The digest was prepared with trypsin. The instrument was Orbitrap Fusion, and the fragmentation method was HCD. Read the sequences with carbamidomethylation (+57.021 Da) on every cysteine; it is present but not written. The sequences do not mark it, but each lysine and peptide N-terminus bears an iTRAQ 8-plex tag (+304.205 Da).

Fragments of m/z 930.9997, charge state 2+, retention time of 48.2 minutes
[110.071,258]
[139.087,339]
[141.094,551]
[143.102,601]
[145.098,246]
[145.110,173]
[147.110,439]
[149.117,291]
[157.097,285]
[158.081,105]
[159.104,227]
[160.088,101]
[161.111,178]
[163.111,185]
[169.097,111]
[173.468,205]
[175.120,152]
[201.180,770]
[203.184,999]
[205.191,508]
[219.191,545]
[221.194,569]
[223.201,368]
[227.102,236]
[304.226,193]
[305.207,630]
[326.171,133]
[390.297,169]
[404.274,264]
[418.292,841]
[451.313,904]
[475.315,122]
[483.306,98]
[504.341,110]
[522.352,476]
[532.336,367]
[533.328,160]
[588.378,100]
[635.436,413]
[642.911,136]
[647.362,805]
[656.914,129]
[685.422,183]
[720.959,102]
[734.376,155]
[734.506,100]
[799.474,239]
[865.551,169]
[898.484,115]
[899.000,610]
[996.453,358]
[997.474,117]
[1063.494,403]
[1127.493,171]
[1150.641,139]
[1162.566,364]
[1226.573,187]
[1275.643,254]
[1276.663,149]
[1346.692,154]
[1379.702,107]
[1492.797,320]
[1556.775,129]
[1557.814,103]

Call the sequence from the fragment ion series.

Precursor m/z 930.9997 at 2+ works out to 1859.985 Da neutral mass.

Stepping through the y ions from the C-terminus, beginning from water plus a proton (19.018):
y1 451.313: +432.295 = K(+304.21)
y2 522.352: +71.039 = A
y3 635.436: +113.084 = L/I
y4 734.506: +99.070 = V
y5 865.551: +131.045 = M
Difference between MH+ and the last y ion: 995.44 = a gap that this step does not resolve

Start at 1.007 (a proton) and follow the b series from the N-terminus:
b1 418.292: +417.285 = L/I with the terminal +304.21
b2 532.336: +114.044 = N
b3 647.362: +115.026 = D
b(n) 996.453: +349.091 = a gap that this step does not resolve
b(n) 1127.493: +131.040 = M
b(n) 1226.573: +99.080 = V
MH+ minus water minus the last b ion: 616.41 = a gap that this step does not resolve

So far the sequence reads LND<gap 349.091>MVLAK, with masses in place of the unread parts. Mass does not tell L from I, so L stands for either.

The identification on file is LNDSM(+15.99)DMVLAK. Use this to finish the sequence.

The gap of 349.091 is SM(+15.99)D, calculated 349.094.
Its calculated mass is 1859.995 Da, and the precursor gives 1859.985.

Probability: 99%
Peak identities: 451.313 [y1] | 418.292 [b1] | 647.362 [b3] | 899.000 [precursor-CH4SO++] | 522.352 [y2] | 635.436 [y3] | 1063.494 [b7-CH4SO] | 532.336 [b2] | 1162.566 [b8-CH4SO] | 996.453 [b6] | 1275.643 [b9-CH4SO] | 1226.573 [b8] | 1127.493 [b7] | 390.297 [a1] | 865.551 [y5] | 1346.692 [b10-CH4SO] | 1150.641 [y8-CH4SO] | 504.341 [a2] | 1379.702 [y10-CH4SO] | 734.506 [y4]